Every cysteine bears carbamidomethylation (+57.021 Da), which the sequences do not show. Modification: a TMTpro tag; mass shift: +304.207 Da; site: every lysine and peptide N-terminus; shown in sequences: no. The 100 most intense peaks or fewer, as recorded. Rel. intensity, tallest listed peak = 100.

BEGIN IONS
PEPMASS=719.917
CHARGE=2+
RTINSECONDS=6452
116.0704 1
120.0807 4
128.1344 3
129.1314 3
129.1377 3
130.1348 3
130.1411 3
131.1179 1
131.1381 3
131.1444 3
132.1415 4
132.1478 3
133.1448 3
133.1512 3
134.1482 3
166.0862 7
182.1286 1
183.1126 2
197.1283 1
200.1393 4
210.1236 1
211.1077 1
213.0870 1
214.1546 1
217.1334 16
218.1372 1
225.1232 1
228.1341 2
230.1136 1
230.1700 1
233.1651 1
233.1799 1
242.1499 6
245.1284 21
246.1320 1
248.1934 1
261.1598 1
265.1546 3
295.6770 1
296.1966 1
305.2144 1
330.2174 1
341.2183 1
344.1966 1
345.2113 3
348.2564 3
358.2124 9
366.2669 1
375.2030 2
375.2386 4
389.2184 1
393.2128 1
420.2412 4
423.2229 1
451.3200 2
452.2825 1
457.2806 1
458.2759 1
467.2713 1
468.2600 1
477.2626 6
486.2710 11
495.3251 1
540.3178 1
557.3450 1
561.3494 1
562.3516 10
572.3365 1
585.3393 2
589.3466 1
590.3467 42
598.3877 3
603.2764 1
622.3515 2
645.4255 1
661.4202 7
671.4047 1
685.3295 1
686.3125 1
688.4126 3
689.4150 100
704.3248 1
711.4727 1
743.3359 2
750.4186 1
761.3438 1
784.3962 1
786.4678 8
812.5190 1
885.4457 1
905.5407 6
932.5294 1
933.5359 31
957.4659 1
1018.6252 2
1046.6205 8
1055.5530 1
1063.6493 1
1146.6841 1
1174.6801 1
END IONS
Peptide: DGIVPFLQVF
How sure: firm, 99%
Other possibilities: none found
Modifications: only the fixed ones
Elemental formula: C64[13C]7H108N12[15N]2O17
Explained intensity: 88%
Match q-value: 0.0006
Peptide ends: one end was not made by the enzyme
Order not fixed by the main ion series: none
Marked peaks: immonium F (120.0807), reporter (128.1344), reporter (129.1314), reporter (129.1377), reporter (130.1348), reporter (130.1411), reporter (131.1381), reporter (131.1444), reporter (132.1415), reporter (132.1478), reporter (133.1448), reporter (133.1512), reporter (134.1482), y1 (166.0862), internal-VP (197.1283), internal-QV-28 (200.1393), internal-LQ-28 (214.1546), internal-PF-28 (217.1334), internal-PF-28 iso1 (218.1372), internal-QV (228.1341), internal-FL-28 (233.1651), internal-LQ (242.1499), internal-PF (245.1284), internal-PF iso1 (246.1320), internal-FL (261.1598), y2 (265.1546), whole tag (305.2144), internal-LQV (341.2183), internal-VPF (344.1966), internal-PFL (358.2124), y3-18 (375.2030), internal-FLQ (389.2184), y3 (393.2128), b1 (420.2412), internal-IVPF (457.2806), b2 (477.2626), internal-PFLQ (486.2710), a3 (562.3516), b3-18 (572.3365), internal-PFLQV (585.3393), b3 (590.3467), a4 (661.4202), b4-18 (671.4047), b4 (689.4150), y6 (750.4186), b5 (786.4678), a6 (905.5407), b6 (933.5359), a7 (1018.6252), b7 (1046.6205), a8 (1146.6841), b8 (1174.6801)

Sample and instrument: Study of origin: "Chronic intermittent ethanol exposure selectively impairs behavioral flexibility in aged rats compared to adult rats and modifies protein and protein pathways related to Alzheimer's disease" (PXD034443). Biological source: Rattus norvegicus. Digestion was done with trypsin. Recorded on Q Exactive HF.